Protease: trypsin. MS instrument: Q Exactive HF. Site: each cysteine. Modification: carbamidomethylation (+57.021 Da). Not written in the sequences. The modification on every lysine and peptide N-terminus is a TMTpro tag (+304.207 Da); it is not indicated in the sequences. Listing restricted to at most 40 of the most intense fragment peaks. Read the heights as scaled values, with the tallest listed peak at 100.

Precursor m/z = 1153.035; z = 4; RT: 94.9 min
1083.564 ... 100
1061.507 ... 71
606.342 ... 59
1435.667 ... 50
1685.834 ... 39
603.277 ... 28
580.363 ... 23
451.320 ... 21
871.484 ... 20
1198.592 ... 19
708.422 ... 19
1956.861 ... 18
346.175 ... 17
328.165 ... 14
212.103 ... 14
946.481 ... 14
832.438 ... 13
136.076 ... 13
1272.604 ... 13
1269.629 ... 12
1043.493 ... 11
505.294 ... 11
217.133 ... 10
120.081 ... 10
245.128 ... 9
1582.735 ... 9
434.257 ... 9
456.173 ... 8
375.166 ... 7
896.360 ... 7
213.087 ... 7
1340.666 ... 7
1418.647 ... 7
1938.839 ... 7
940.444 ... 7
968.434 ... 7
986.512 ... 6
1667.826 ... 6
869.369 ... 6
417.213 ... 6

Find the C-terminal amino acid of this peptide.
K, that is, lysine.

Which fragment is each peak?
y1 (451.320) | y2 (580.363) | y3 (708.422) | y4 (871.484) | y5 (986.512) | y6 (1083.564) | y7 (1198.592) | y8 (1269.629) | y9 (1340.666) | y12 (1685.834) | b1 (434.257) | b2 (505.294) | b3 (606.342) | b5 (832.438) | b6 (946.481) | b7 (1061.507) | b9 (1272.604) | b10 (1435.667) | b11 (1582.735) | b14 (1956.861) | y12-18 (1667.826) | b7-18 (1043.493) | b10-17 (1418.647) | b14-18 (1938.839) | internal-PN (212.103) | internal-DP (213.087) | internal-PF-28 (217.133) | internal-PF (245.128) | internal-PTF-18 (328.165) | internal-PTF (346.175) | internal-PNY (375.166) | internal-PFTA (417.213) | internal-PEND (456.173) | internal-PFTAAD (603.277) | imm. F (120.081) | imm. Y (136.076)

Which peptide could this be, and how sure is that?
EATPENDPNYFMNEPTFYTSDGVPFTAADPDYQEK (confidence 99%)

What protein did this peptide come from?
Polyadenylate-binding protein-interacting protein 1 (Paip1, A0A0G2JVP5), residues 435 to 469.

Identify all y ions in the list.
y1, y2, y3, y4, y5, y6, y7, y8, y9 and y12.